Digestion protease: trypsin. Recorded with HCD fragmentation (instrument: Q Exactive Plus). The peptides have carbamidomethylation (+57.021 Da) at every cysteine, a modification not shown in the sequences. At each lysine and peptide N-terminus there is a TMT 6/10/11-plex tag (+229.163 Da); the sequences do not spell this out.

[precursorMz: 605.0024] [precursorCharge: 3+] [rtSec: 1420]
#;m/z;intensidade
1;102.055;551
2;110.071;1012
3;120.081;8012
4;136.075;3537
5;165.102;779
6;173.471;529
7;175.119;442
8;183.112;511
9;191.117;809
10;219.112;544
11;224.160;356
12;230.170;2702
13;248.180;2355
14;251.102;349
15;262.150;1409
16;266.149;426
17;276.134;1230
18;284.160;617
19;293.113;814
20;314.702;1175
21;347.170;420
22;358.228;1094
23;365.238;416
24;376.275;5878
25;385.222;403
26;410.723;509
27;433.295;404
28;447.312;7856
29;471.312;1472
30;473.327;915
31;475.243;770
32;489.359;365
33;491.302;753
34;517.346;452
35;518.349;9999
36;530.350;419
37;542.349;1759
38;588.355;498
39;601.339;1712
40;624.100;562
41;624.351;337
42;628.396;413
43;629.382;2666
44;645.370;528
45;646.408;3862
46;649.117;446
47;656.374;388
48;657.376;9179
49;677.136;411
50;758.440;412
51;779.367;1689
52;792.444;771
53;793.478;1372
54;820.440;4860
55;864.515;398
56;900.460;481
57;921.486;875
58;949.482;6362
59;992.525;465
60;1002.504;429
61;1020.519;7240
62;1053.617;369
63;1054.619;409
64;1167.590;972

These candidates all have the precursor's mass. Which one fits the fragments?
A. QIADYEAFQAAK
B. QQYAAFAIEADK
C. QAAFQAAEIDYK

(A)

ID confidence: 0.99
Ion assignments: 102.06 = imm(E), 120.08 = imm(F), 136.08 = imm(Y), 191.12 = internal AF-CO, 219.11 = internal AF, 224.16 = y2²⁺, 230.17 = cleaved tag, 276.13 = internal FQ, 293.11 = internal YE, 347.17 = internal AFQ, 358.23 = b1, 376.28 = y1, 447.31 = y2, 471.31 = b2, 518.35 = y3, 542.35 = b3, 628.40 = y4-H2O, 629.38 = y4-NH3, 646.41 = y4, 657.38 = b4, 792.44 = a5, 793.48 = y5, 820.44 = b5, 864.52 = y6, 921.49 = a6, 949.48 = b6, 992.53 = a7, 1002.50 = b7-H2O, 1020.52 = b7, 1167.59 = b8